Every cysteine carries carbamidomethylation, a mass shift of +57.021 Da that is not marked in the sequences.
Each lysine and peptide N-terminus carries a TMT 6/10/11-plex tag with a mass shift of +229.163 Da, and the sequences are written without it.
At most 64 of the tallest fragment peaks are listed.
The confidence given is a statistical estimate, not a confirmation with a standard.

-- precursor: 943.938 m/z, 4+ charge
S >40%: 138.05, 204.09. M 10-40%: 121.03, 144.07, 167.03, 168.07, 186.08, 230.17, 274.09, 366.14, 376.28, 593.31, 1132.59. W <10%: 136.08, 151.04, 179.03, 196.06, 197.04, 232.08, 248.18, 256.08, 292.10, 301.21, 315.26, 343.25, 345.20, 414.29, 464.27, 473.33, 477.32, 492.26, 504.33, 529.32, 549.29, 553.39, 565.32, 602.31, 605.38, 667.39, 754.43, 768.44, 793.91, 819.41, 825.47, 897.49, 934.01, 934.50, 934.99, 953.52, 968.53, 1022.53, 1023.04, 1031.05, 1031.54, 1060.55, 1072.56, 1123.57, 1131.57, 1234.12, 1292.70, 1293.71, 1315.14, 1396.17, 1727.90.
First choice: ALDNSSLYAEYQTK plus an N-glycan near 1712 Da; its composition is open
How sure: 0.90
Measured neutral mass: 3771.723 Da
Peak labels:
136.08,imm. Y
138.05,HexNAc fragment oxonium
144.07,HexNAc fragment oxonium
168.07,HexNAc-2H2O oxonium
186.08,HexNAc-H2O oxonium
204.09,HexNAc oxonium
230.17,cleaved tag
301.21,b1
366.14,HexHexNAc oxonium
376.28,y1
414.29,b2
477.32,y2
529.32,b3
605.38,y3
768.44,y4
897.49,y5
968.53,y6
1031.05,Y0^2
1131.57,y7
1132.59,Y1^2
1234.12,Y2^2
1315.14,Y3^2
1396.17,Y4^2

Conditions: In terms of species, the sample is from Equus caballus. Sample conditions: material: saliva; mixed conditions: acute abdominal disease and healthy horses with pooled internal standard. Cleavage enzyme: trypsin. Acquired on Q Exactive Plus.